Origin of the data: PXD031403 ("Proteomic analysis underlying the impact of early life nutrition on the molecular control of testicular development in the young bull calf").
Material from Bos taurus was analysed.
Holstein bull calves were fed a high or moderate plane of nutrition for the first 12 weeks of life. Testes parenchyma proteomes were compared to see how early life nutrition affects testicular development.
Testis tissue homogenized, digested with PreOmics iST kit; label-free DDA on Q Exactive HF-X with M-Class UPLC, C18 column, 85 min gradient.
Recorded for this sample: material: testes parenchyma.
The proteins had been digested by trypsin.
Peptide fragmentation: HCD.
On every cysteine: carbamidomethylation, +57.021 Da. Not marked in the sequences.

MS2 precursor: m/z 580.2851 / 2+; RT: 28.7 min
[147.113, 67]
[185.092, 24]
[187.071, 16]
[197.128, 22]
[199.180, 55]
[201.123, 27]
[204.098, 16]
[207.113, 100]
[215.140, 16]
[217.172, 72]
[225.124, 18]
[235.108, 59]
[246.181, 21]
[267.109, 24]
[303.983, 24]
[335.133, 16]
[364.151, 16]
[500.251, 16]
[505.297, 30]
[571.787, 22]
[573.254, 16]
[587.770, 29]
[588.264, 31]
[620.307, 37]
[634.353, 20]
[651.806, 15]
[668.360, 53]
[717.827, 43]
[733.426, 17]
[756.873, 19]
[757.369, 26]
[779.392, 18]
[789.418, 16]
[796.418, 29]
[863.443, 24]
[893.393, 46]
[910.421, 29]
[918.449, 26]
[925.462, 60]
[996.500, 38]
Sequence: YAEQYSTAVK
Confidence: 0.99
PTMs: none; Calculated mass: 1158.5557 Da; Precursor error: -0.0 ppm; Matched intensity: 39%; Bond coverage: 7 of 9; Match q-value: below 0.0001; Observed mass: 1158.556 Da
Fragment matches:
| m/z | ion |
|---|---|
| 147.11 | y1 +K |
| 246.18 | y2 +V |
| 505.30 | y5 +STA |
| 668.36 | y6 +Y |
| 796.42 | y7 +Q |
| 925.46 | y8 +E |
| 996.50 | y9 +A |
| 235.11 | b2 +YA |
| 364.15 | b3 +E |
| 779.39 | y7-NH3 |
| 207.11 | a2 |